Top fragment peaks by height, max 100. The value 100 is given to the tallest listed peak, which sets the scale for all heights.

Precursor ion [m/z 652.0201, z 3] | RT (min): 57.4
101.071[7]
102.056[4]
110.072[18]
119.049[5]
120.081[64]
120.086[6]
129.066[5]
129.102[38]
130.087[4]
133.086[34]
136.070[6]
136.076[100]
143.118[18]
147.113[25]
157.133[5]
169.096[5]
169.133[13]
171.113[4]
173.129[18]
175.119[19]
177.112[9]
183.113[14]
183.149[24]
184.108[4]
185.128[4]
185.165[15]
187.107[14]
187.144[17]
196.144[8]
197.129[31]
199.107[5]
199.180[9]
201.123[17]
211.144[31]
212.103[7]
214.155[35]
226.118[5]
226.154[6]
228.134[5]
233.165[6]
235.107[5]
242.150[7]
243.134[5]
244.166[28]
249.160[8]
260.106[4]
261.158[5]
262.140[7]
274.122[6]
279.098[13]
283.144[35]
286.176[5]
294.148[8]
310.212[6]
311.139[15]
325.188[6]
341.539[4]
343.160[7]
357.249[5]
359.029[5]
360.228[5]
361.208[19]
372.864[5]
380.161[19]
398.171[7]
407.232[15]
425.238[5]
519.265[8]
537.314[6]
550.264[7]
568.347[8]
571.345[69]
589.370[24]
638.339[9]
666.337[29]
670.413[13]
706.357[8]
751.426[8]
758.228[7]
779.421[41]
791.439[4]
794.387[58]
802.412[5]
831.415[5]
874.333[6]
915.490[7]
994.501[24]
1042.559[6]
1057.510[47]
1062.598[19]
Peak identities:
| m/z | ion |
|---|---|
| 147.113 | y1 +K |
| 262.140 | y2 +D |
| 361.208 | y3 +V |
| 571.345 | y5 +PI |
| 286.176 | y5(2+) |
| 670.413 | y6 +V |
| 519.265 | b4 |
| 666.337 | b5 +F |
| 779.421 | b6 +L |
| 1057.510 | b8 +YD |
| 129.102 | y1-H2O |
| 130.087 | y1-NH3 |
| 638.339 | a5 |
| 751.426 | a6 |
| 310.212 | int. VPI |
| 325.188 | int. QVP |
| 343.160 | int. DVQ |
| 425.238 | int. PIVD |
| 101.071 | Q immonium |
| 120.081 | F immonium |
| 136.076 | Y immonium |
Peptide: SRFQFLYDVQVPIVDK
Probability correct: 99%
Elemental formula: C92H140N22O25
Calculated monoisotopic mass: 1953.0360 Da
Precursor error: +1.3 ppm
Intensity explained: 39%
Protein's organism: Homo sapiens
Likely interfering peptide: YFSLPFC(cam)VGSK (2+, m/z 652.82): b2 311.139, b3 398.171, y5 550.264, y7 794.387, y9 994.501

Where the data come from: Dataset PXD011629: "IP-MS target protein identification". The sample: material: SDS-PAGE gel band of immunoprecipitate; treatment: immunoprecipitation with monoclonal antibody; extract: antibody pull-down, in-gel digest. Proteolytic enzyme: trypsin. Fragmentation = HCD.